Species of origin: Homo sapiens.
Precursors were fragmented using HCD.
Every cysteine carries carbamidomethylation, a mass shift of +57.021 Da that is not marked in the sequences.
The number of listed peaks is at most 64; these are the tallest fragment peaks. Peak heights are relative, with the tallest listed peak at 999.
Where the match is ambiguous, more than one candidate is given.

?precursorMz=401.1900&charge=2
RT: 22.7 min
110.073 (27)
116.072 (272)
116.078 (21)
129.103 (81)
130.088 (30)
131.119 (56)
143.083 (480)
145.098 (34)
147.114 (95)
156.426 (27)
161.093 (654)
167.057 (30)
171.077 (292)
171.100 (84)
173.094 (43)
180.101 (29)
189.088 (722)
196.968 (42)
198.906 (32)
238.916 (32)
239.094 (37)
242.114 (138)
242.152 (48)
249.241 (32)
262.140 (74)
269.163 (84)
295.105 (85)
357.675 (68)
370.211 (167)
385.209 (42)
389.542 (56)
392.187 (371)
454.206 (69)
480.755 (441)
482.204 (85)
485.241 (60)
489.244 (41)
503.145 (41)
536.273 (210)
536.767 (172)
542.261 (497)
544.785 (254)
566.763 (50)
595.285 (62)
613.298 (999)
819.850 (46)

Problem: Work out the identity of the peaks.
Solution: y2 +HL 269.16 | y3 +T 370.21 | y4 +D 485.24 | y5 +G 542.26 | y6 +A 613.30 | y7^2 +T 357.68 | b2 +ST 189.09 | y6-H2O 595.29 | b2-H2O 171.08 | b3-H2O 242.11 | a2 161.09 | precursor-H2O^2 392.19 | internal TA-CO 145.10 | internal TA 173.09 | imm. H 110.07

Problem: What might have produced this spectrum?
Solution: STAGDTHL, 0.90

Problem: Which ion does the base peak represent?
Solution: That's y6 at m/z 613.298, in other words the last 6 residues (AGDTHL), charge 1+.

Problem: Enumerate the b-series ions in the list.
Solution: b2.